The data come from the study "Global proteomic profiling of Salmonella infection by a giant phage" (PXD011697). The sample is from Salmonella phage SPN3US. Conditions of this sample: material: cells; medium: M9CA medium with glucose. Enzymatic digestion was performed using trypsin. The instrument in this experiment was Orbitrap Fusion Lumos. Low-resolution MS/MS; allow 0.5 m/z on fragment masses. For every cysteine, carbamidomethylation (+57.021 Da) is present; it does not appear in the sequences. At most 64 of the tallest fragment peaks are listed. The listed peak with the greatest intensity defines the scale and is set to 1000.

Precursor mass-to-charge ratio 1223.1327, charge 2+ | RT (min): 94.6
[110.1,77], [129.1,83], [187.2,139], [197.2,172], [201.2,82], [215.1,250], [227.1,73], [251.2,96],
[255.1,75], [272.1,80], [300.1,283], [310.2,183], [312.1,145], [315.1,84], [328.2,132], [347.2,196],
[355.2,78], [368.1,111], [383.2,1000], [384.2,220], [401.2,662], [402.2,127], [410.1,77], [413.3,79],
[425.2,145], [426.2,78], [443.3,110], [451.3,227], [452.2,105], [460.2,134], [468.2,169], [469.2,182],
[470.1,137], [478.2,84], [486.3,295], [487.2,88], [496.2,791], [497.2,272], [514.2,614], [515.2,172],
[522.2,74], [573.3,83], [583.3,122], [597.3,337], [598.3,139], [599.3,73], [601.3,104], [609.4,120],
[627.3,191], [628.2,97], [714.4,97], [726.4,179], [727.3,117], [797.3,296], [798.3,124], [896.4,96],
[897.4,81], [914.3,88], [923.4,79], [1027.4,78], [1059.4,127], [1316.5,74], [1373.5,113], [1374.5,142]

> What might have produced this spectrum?
ADITLISGSTLGGAEYVAEHLAEK
Posterior probability: 0.99

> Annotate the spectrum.
110.1 (imm H), 129.1 (y1-H2O), 187.2 (b2), 272.1 (a3), 300.1 (b3), 347.2 (y3), 383.2 (b4-H2O), 384.2 (b4-H2O M+1), 401.2 (b4), 402.2 (b4 M+1), 443.3 (y4-NH3), 460.2 (y4), 486.3 (a5), 496.2 (b5-H2O), 497.2 (b5-H2O M+1), 514.2 (b5), 515.2 (b5 M+1), 597.3 (y5), 598.3 (y5 M+1), 609.4 (b6-H2O), 627.3 (b6), 628.2 (b6 M+1), 714.4 (b7), 726.4 (y6), 797.3 (y7), 798.3 (y7 M+1), 896.4 (y8), 1059.4 (y9), 1316.5 (y12), 1373.5 (y13)

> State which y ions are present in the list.
y3, y4, y5, y6, y7, y8, y9, y12 and y13.

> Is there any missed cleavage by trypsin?
Zero.